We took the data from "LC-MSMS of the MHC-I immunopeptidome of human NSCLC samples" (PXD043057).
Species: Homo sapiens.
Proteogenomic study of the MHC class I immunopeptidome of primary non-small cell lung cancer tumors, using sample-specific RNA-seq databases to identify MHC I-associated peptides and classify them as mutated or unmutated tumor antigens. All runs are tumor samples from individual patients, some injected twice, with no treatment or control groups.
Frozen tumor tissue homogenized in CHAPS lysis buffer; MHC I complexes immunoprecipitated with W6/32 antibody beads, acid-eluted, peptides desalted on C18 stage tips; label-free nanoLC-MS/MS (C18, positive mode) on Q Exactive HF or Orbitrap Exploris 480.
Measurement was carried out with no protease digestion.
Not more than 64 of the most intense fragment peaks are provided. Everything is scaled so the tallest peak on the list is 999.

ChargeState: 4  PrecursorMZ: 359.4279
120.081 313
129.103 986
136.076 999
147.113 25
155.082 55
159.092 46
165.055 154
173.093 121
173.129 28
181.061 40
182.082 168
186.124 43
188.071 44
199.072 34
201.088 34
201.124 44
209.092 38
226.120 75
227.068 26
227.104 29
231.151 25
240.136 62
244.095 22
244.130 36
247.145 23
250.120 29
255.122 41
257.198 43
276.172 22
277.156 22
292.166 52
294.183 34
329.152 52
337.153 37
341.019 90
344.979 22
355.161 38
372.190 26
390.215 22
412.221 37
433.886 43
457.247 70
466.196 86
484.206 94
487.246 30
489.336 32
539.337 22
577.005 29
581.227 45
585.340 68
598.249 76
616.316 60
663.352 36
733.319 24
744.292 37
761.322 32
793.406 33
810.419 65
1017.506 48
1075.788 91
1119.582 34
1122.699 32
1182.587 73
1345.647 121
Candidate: AEDKENYKKFY (prob. 99%)
Mods: none; Formula: C66H95N15O21; Calculated monoisotopic mass: 1433.6827 Da; Matched intensity: 38%; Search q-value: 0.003; Precursor neutral mass: 1433.682 Da; Residues the ladder does not order: A1-E2, K4-Y7
Annotation: F immonium at 120.081; Y immonium at 136.076; a2 at 173.093; y1 at 182.082; b2 at 201.088; y2 at 329.152; int(KEN) at 372.190; y3 at 457.247; y7-H2O++ at 487.246; y4 at 585.340; y8 at 1119.582; y10-H2O at 1345.647